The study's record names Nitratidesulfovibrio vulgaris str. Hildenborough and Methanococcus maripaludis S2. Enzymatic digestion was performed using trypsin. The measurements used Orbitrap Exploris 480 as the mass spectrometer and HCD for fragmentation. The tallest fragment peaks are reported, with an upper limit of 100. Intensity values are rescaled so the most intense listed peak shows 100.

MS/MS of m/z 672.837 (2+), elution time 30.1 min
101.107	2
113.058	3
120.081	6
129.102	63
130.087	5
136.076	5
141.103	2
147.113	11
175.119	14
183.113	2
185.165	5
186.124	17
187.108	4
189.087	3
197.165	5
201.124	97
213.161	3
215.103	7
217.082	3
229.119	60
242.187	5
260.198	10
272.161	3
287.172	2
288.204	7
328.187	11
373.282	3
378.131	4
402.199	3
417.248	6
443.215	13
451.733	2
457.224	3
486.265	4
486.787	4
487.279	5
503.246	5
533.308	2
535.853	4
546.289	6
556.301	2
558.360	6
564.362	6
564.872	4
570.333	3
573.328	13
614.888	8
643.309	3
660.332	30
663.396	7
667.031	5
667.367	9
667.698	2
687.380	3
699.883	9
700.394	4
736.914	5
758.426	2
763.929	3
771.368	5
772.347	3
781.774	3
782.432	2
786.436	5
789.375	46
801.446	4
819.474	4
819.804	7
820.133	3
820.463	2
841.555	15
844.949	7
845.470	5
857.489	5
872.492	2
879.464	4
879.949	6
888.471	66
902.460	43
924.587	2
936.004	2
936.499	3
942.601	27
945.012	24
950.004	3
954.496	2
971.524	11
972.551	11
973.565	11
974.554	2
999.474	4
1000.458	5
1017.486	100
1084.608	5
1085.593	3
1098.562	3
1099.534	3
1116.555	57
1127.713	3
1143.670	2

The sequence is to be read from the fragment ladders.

Charge 2+ and m/z 672.837 put the neutral mass of the precursor at 1343.659 Da.

y ladder as read from the C-terminus, with water plus a proton (19.018) as the base:
y1 175.119: +156.101 = R
y2 288.204: +113.085 = L/I
y3 417.248: +129.044 = E
y4 546.289: +129.041 = E
y5 660.332: +114.043 = N
y6 789.375: +129.043 = E
y7 902.460: +113.085 = L/I
y8 1017.486: +115.026 = D
y9 1116.555: +99.069 = V
Going from the last y ion to the whole peptide (MH+): 228.11 = a gap consistent with D + L/I, or E + V, or M + P

b-ion ladder, read starting at the N-terminus, from a single proton (1.007):
b2 229.119: +228.112 = a gap consistent with D + L/I, or E + V, or M + P
b3 328.187: +99.068 = V
b4 443.215: +115.028 = D
b5 556.301: +113.086 = L/I

The steps fix <228.112>VDLENEELR, where a mass stands for residues that they leave open. Any L could be I.

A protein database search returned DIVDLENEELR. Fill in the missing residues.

228.112: DI, 228.111 by calculation
Calculated mass 1343.657 Da; observed 1343.659 Da.

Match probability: 99%
Assigned peaks: 175.119 (y1); 288.204 (y2); 417.248 (y3); 546.289 (y4); 660.332 (y5); 789.375 (y6); 902.460 (y7); 451.733 (y7^2); 1017.486 (y8); 1116.555 (y9); 229.119 (b2); 328.187 (b3); 443.215 (b4); 556.301 (b5); 643.309 (y5-NH3); 771.368 (y6-H2O); 772.347 (y6-NH3); 999.474 (y8-H2O); 1000.458 (y8-NH3); 1099.534 (y9-NH3); 201.124 (a2); 185.165 (internal IV-CO); 187.108 (internal VD-CO); 213.161 (internal IV); 215.103 (internal VD)
Likely also present: DTGKTGLIANILK, charge 2, m/z 672.40; its peaks: 147.113 (y1); 217.082 (b2); 260.198 (y2); 373.282 (y3); 402.199 (b4); 503.246 (b5); 558.360 (y5); 786.436 (b8); 841.555 (y8); 942.601 (y9); 1084.608 (b11); 1127.713 (y11)